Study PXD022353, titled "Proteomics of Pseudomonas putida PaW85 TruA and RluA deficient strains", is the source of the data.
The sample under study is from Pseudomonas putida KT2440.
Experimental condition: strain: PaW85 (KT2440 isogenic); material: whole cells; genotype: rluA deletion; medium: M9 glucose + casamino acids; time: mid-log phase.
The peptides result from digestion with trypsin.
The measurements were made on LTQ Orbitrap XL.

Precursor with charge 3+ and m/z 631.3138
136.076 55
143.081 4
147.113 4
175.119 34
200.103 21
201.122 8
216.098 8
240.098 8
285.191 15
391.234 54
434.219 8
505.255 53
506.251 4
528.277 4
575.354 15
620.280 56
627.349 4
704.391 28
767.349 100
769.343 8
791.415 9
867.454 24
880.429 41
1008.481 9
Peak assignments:
ion	m/z
y1	175.119
y3	434.219
y4	505.255
y5	620.280
y6	767.349
y7	880.429
y8	1008.481
b2	143.081
b3	200.103
b7	528.277
b8	627.349
internal LS	201.122
internal SGA	216.098
Proposed sequence: AAGLSGAVEQQLFDAMQR (0.99)
Mods: none; Calculated monoisotopic mass: 1890.9258 Da; Error: -3.3 ppm; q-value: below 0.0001; Protein's organism: Pseudomonas putida; Measured neutral mass: 1890.920 Da